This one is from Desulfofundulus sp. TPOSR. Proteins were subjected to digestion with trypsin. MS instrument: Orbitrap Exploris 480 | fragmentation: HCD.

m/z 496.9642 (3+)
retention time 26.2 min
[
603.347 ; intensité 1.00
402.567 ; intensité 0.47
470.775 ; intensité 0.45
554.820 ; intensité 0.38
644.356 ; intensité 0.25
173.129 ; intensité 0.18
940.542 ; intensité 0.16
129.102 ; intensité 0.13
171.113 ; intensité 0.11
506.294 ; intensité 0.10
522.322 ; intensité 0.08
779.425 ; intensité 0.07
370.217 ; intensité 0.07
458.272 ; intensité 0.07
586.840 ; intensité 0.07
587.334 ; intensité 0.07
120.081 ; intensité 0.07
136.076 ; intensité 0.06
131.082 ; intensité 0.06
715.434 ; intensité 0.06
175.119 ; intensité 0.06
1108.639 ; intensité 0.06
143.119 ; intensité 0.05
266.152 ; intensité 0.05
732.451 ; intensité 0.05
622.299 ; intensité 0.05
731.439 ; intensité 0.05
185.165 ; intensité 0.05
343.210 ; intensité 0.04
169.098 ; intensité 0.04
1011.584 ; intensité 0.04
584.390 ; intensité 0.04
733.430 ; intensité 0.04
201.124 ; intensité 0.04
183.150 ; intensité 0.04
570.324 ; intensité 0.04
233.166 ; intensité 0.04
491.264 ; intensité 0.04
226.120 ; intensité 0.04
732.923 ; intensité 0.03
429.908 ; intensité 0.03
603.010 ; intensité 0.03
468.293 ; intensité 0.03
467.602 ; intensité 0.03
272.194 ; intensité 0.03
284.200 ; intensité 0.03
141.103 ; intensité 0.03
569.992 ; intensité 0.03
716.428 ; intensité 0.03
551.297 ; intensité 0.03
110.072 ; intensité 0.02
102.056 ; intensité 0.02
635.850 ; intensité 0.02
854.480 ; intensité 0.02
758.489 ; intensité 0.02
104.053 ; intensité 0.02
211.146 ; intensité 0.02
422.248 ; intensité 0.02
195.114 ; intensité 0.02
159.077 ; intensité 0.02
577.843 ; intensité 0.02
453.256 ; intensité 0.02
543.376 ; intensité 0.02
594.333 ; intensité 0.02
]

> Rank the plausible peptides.
1. IGLPPAPQMIKAPR [almost certain]

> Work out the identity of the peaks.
{"y11++": 603.347, "y11+++": 402.567, "y8++": 470.775, "y10++": 554.820, "y8+": 940.542, "b2+": 171.113, "y9++": 506.294, "y6+": 715.434, "y1+": 175.119, "y10+": 1108.639, "a2+": 143.119, "internal PPA": 266.152, "internal PPAPQM": 622.299, "y3+": 343.210, "internal PA": 169.098, "y9+": 1011.584, "y5+": 584.390, "internal LP-CO": 183.150, "internal PPAPQ": 491.264, "internal PQ": 226.120, "b3+": 284.200, "internal PA-CO": 141.103, "immonium M": 104.053, "internal LP": 211.146, "y7++": 422.248, "internal PP": 195.114}